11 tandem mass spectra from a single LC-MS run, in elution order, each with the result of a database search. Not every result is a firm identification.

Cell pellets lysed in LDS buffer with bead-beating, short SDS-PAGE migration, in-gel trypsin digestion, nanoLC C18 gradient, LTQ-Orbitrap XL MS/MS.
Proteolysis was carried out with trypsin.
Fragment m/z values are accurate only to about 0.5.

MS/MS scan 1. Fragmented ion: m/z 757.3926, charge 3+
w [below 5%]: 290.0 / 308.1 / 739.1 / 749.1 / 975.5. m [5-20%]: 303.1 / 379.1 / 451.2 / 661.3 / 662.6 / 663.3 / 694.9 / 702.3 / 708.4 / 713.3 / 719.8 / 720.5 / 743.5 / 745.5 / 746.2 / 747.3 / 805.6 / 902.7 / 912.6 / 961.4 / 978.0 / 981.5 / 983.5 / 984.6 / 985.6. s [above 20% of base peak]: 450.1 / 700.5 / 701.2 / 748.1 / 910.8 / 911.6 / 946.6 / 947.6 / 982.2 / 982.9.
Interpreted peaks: y3 (303.1) | y6 (661.3) | y9 (961.4) | y18 2+ (910.8) | y19 2+ (946.6) | y20 2+ (982.2) | y22 3+ (719.8) | b3 (308.1) | b4 (379.1) | b5 (450.1) | b16 2+ (748.1) | b17 2+ (805.6) | b20 2+ (984.6) | b3-H2O (290.0) | b20-H2O 2+ (975.5) | b5 13C (451.2)
Leading candidate: IGHAAPLTGGIAHLGKDNEN[+0.9840]GAR
Confidence: strong
Runners-up: -

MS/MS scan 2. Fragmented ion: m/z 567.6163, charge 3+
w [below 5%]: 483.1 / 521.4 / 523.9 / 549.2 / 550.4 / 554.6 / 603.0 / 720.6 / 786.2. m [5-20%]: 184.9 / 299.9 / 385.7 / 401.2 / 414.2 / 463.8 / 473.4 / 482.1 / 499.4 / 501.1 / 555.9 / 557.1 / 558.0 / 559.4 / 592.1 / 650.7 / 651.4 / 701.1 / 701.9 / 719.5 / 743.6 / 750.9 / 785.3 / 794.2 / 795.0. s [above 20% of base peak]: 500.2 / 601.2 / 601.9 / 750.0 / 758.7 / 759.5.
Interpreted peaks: y7 2+ (385.7) | y8 2+ (414.2) | y9 2+ (463.8) | y10 2+ (499.4) | y12 2+ (601.2) | y13 2+ (650.7) | y14 2+ (701.1) | y15 2+ (758.7) | b4 (401.2) | b5 (500.2) | b6 (557.1) | y15-H2O 2+ (750.0) | b5 13C (501.1)
Leading candidate: LADTVGFAVGATHNN[+0.9840]GR
Confidence: moderate
Runners-up: LADTVGFAVGATHN[+0.9840]NGR (very weak)

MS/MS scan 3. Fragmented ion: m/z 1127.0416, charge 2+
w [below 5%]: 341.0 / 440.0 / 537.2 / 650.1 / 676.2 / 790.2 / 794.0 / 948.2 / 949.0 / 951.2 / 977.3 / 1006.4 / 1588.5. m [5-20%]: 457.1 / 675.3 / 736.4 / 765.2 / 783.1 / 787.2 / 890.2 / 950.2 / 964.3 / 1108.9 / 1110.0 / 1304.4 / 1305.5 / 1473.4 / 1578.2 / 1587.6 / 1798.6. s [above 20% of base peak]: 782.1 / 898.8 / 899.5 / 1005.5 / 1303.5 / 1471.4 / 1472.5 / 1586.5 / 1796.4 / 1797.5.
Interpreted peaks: y6 (675.3) | y7 (790.2) | y9 (964.3) | y12 (1303.5) | y14 (1471.4) | y14 2+ (736.4) | y15 (1586.5) | y15 2+ (794.0) | y17 (1796.4) | y17 2+ (898.8) | y18 2+ (948.2) | y19 2+ (977.3) | y20 2+ (1005.5) | b5 (457.1) | b8 (782.1) | b10 (950.2) | b16 (1578.2) | b4-NH3 (341.0) | b5-NH3 (440.0) | b7-NH3 (650.1) | b8-NH3 (765.2) | y6 13C (676.2) | b8 13C (783.1) | b10 13C (951.2) | y12 13C (1304.4) | y14 13C (1472.5) | y15 13C (1587.6) | y17 13C (1797.5)
Leading candidate: NEGGVPLDPAPNQSSDTSALQR
Confidence: strong
Runners-up: -

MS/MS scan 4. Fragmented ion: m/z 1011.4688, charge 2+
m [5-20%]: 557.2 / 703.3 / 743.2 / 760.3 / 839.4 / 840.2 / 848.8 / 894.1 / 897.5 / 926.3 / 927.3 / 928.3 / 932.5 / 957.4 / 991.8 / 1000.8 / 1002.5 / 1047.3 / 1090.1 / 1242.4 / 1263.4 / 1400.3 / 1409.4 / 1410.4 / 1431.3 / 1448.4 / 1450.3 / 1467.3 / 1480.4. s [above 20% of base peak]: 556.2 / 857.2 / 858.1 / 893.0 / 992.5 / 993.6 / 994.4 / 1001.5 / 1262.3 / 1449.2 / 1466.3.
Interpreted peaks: y5 (556.2) | y6 (703.3) | y9 (932.5) | y10 (1047.3) | y13 (1262.3) | y14 (1409.4) | y15 (1480.4) | y18 2+ (840.2) | y20 2+ (897.5) | b9 (760.3) | b13 (1090.1) | b17 (1466.3) | b9-NH3 (743.2) | b12-H2O (957.4) | b17-H2O (1448.4) | y8-H2O or b11-NH3 (857.2) | y5 13C (557.2) | y13 13C (1263.4) | y14 13C (1410.4) | b17 13C (1467.3)
Leading candidate: NNGGAGAAFGGTN[+0.9840]GTAFPNTPK
Confidence: strong
Runners-up: -

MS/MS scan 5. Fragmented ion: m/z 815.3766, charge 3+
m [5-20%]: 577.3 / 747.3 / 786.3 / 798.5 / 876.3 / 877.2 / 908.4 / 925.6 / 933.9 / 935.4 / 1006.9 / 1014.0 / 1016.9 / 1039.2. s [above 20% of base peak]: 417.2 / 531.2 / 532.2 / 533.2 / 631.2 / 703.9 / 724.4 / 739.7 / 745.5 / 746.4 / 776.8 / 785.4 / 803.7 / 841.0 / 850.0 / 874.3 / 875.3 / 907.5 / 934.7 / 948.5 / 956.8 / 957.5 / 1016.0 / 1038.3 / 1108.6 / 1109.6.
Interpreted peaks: y4 (417.2) | y5 (532.2) | y6 (631.2) | y7 (746.4) | y8 (875.3) | y9 (1038.3) | y16 2+ (877.2) | y17 2+ (934.7) | y18 2+ (1016.0) | y19 3+ (739.7) | b5 (577.3) | b13 2+ (703.9) | b14 2+ (785.4) | b15 2+ (850.0) | b16 2+ (907.5) | b17 2+ (956.8) | y17-H2O 2+ (925.6) | y18-H2O 2+ (1006.9) | b15-H2O 2+ (841.0) | y5 13C (533.2) | y7 13C (747.3) | y8 13C (876.3) | y9 13C (1039.2)
Leading candidate: AGVWYNTSNGKDLYEDVN[+0.9840]GNAR
Confidence: moderate
Runners-up: AGVWYNTSNGKDLYEDVNGN[+0.9840]AR (very weak)

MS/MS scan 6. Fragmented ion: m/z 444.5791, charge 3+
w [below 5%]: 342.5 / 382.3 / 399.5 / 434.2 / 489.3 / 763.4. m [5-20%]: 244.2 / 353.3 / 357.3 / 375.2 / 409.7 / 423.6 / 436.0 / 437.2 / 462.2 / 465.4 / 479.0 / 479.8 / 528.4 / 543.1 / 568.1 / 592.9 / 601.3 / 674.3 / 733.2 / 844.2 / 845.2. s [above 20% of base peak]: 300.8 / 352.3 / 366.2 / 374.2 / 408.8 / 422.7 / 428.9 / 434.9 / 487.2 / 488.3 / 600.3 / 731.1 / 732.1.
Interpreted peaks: y3 (374.2) | y4 (487.2) | y4 2+ (244.2) | y5 (600.3) | y5 2+ (300.8) | y6 (763.4) | y6 2+ (382.3) | b4 (437.2) | b5 (568.1) | b6 (731.1) | b6 2+ (366.2) | b7 (844.2) | b7 2+ (422.7) | b8 2+ (479.0) | b9 2+ (543.1) | b10 2+ (592.9) | y3 13C (375.2) | y4 13C (488.3) | y5 13C (601.3) | b6 13C (732.1) | b7 13C (845.2)
Leading candidate: AIHDMYLLQVK selected as M+1
Confidence: very strong
Runners-up: -

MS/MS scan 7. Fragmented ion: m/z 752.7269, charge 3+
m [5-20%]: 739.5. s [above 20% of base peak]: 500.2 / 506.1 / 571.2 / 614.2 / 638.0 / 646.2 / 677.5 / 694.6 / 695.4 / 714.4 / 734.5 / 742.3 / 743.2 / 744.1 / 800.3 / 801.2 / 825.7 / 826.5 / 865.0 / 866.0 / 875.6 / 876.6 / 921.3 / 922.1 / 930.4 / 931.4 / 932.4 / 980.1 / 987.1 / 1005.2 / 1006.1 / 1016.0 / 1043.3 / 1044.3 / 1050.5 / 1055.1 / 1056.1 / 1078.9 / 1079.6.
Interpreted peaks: y4 (506.1) | y6 (742.3) | y10 2+ (614.2) | b5 (646.2) | b14 2+ (825.7) | b15 2+ (875.6) | b17 2+ (1005.2) | b18 2+ (1055.1)
Leading candidate: DRFNIPVADDQLEHVPYVK selected as M+1
Confidence: weak
Runners-up: -

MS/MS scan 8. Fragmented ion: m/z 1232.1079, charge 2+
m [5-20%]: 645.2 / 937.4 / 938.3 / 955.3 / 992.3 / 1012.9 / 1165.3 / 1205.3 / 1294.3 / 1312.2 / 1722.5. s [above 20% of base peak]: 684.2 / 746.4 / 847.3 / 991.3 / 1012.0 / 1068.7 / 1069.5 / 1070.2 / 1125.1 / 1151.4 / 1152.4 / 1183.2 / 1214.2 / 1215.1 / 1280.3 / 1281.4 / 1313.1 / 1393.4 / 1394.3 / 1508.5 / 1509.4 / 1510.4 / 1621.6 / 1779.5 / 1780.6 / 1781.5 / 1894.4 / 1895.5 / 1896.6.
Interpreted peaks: y5 (645.2) | y6 (746.4) | y7 (847.3) | y9 (991.3) | y10 (1151.4) | y11 (1280.3) | y12 (1393.4) | y13 (1508.5) | y14 (1621.6) | y15 (1722.5) | y16 (1779.5) | y17 (1894.4) | y18 2+ (1012.0) | y19 2+ (1068.7) | y20 2+ (1125.1) | b6 (684.2) | b9 (955.3) | b10 (1070.2) | b11 (1183.2) | b9-H2O (937.4) | b11-H2O (1165.3) | b12-H2O (1294.3) | y9 13C (992.3) | y10 13C (1152.4) | y11 13C (1281.4) | y12 13C (1394.3) | y13 13C (1509.4) | y16 13C (1780.6) | y17 13C (1895.5)
Leading candidate: ITLLQN[+0.9840]GTIDLEC[+57.0215]GSTTNNLER
Confidence: strong
Runners-up: -

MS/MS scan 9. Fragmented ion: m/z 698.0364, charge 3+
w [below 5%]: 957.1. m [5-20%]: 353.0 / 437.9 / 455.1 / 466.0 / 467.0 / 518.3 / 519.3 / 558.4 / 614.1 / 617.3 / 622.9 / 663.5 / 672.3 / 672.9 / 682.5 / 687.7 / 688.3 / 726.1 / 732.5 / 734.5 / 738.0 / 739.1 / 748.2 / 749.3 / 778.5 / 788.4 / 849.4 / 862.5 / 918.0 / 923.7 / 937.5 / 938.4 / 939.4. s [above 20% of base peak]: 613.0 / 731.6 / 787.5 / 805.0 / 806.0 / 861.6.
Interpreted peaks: y4 (518.3) | y5 (617.3) | b6 (688.3) | b10 2+ (558.4) | b11 2+ (622.9) | b12 2+ (672.3) | b13 2+ (738.0) | b14 2+ or y14-H2O 2+ (787.5) | y4 13C (519.3)
Leading candidate: VRDEMGLTNVEVMVPFVR selected as M+1
Confidence: moderate
Runners-up: -

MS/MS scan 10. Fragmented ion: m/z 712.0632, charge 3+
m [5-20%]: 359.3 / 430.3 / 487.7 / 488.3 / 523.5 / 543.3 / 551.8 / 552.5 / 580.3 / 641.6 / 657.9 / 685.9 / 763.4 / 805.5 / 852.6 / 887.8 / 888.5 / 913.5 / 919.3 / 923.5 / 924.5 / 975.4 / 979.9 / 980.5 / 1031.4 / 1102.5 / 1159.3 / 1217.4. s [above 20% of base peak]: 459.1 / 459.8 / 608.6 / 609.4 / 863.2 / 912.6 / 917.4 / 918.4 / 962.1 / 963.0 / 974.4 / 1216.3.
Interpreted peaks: y4 (430.3) | y5 (543.3) | y7 (763.4) | y9 (917.4) | y9 2+ (459.1) | y10 (974.4) | y10 2+ (487.7) | y11 2+ (523.5) | y12 (1102.5) | y12 2+ (551.8) | y14 2+ (657.9) | b8 2+ (459.8) | b9 (1031.4) | b11 2+ (580.3) | b14 2+ (685.9) | b17 2+ (852.6) | b18 2+ (887.8) | b19 2+ (923.5) | b20 2+ (980.5) | b12 2+ or y13 2+ (608.6) | y10 13C (975.4)
Leading candidate: SKEFDVLVIGAGPGGYIAAIR selected as M+1
Confidence: very strong
Runners-up: -

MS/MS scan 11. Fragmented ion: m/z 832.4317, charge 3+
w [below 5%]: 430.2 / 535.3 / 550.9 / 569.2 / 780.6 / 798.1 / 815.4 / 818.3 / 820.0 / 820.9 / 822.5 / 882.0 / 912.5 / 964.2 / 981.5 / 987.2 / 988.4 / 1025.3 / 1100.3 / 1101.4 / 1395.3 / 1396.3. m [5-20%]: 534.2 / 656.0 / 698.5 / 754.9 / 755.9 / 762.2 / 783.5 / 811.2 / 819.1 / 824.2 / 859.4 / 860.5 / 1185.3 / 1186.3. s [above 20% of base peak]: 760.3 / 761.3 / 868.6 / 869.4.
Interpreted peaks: y4 (534.2) | y6 (760.3) | y7 (859.4) | y7 2+ (430.2) | y8 (987.2) | y9 2+ (550.9) | y11 2+ (656.0) | y17 2+ (964.2) | b6 (569.2) | b12 (1185.3) | b14 2+ (698.5) | b15 2+ (754.9) | b16 2+ (819.1) | b17 2+ (868.6) | b19 2+ (981.5) | y4 13C (535.3) | y6 13C (761.3) | y7 13C (860.5)
Leading candidate: TGPSLLTQSN[+0.9840]GQPILQVPEPFDR
Confidence: moderate
Runners-up: TGPSLLTQSNGQ[+0.9840]PILQVPEPFDR (very weak)